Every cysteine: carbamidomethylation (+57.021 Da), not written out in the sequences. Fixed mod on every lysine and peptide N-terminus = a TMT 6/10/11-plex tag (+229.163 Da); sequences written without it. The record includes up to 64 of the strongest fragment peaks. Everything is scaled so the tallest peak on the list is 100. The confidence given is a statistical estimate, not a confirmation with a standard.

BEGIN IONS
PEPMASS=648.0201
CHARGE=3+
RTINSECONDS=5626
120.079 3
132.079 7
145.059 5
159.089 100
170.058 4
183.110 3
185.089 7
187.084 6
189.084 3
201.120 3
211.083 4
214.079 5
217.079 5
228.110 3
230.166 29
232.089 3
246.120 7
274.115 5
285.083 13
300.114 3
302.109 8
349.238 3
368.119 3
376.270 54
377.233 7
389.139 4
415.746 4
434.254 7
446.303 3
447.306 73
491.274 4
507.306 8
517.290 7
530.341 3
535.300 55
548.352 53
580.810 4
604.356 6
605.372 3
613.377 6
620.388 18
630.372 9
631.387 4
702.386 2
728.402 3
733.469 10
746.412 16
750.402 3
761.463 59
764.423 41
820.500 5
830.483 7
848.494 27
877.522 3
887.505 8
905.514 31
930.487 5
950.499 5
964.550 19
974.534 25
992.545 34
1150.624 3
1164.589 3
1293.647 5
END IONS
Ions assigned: 120.079 immonium F | 145.059 internal SG | 159.089 immonium W | 183.110 internal LS-H2O | 189.084 internal DT-CO | 201.120 internal LS | 214.079 internal SGS-H2O | 217.079 internal DT | 230.166 cleaved tag | 232.089 internal SGS | 246.120 internal SW-CO | 274.115 internal SW | 302.109 internal WD | 349.238 a1 | 376.270 y1 | 377.233 b1 | 389.139 internal SWD | 434.254 b2 | 447.306 y2 | 507.306 a3 | 517.290 b3-H2O | 530.341 y3-H2O | 535.300 b3 | 548.352 y3 | 630.372 b4-H2O | 631.387 y4-H2O | 733.469 a5 | 746.412 y5-H2O | 761.463 b5 | 764.423 y5 | 820.500 a6 | 830.483 b6-H2O | 848.494 b6 | 877.522 a7 | 887.505 b7-H2O | 905.514 b7 | 950.499 y6 | 964.550 a8 | 974.534 b8-H2O | 992.545 b8 | 1293.647 b10
Candidates: {"FGTLLSGSWDTTAK": "firm, 99%"}
Modified residues: only the fixed ones
Molecular formula: C83[13C]8H142N18[15N]2O26
Mass error: -11.8 ppm
Explained intensity: 87%
Cleavages seen: 12 of 13
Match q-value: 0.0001
Order taken from the database: none

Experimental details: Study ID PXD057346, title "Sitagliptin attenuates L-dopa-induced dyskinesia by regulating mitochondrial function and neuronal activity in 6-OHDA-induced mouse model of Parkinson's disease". Taxon: Mus musculus. The proteins were cleaved with trypsin. Mass spectrometer Orbitrap Exploris 240, fragmentation HCD.